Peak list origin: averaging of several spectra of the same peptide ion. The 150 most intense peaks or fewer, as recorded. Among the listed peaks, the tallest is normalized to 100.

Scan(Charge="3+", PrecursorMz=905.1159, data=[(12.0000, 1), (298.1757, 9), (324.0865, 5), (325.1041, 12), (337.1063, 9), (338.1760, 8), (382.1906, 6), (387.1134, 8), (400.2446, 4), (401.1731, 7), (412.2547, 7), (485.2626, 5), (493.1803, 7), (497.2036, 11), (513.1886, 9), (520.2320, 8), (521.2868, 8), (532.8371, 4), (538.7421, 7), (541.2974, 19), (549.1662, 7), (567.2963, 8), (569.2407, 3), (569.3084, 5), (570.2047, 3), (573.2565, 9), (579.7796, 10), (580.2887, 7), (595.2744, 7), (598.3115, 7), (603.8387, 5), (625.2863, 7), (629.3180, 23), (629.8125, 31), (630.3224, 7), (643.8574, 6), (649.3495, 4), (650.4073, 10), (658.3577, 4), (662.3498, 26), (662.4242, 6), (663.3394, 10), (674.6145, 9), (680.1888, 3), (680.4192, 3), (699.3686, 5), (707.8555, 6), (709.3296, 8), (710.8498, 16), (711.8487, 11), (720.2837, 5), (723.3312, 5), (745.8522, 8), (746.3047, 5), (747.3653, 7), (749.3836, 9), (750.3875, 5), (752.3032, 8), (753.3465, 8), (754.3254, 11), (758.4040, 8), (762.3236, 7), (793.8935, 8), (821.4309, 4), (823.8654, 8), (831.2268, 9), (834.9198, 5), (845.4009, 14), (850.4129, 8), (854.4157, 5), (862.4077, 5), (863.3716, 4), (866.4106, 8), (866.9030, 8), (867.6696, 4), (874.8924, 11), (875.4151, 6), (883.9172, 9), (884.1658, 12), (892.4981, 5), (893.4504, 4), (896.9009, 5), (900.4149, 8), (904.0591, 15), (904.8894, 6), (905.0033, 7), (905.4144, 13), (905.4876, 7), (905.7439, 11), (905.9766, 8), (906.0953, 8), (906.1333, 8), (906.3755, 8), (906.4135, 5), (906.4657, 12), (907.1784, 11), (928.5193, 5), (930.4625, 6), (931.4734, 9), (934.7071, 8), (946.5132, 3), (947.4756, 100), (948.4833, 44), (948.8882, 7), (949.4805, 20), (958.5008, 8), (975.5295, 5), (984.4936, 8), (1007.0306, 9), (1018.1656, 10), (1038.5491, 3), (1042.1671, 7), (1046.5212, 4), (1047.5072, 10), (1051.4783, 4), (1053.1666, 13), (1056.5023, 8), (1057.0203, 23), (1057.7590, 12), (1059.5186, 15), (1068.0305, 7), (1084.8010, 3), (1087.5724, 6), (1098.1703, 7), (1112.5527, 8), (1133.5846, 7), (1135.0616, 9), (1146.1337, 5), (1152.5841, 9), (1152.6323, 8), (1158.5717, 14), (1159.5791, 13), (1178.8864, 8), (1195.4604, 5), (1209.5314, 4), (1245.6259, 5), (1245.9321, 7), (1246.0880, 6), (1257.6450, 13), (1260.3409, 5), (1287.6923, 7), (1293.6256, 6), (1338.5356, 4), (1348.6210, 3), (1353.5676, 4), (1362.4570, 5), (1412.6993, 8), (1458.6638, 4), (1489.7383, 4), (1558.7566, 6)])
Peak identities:
947.4756  y9+
948.4833  y9+ iso1
662.3498  y6+
949.4805  y9+ iso2
1059.5186  b9+
1158.5717  b10+
1257.6450  b11+
1159.5791  b10+ iso1
298.1757  b3+
883.9172  y16-NH3++
749.3836  y7+
567.2963  y11++
338.1760  y2+
850.4129  y8+
1133.5846  y11+
1293.6256  y12+
930.4625  b8+
750.3875  y7+ iso1
1046.5212  y10+
Candidates:
1) SPLIFGEWEVVYC[+57.0215]SVPTSPGGLYR [firm]
Modified residues: carbamidomethylation on C13
Elemental formula: C126H185N29O36S
Backbone bonds with an ion: 13 of 23
Order taken from the database: S1-L3, I4-W8, P19-L22, Y23-R24

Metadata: This sample is of Zea mays origin. Fragmentation mode: CID.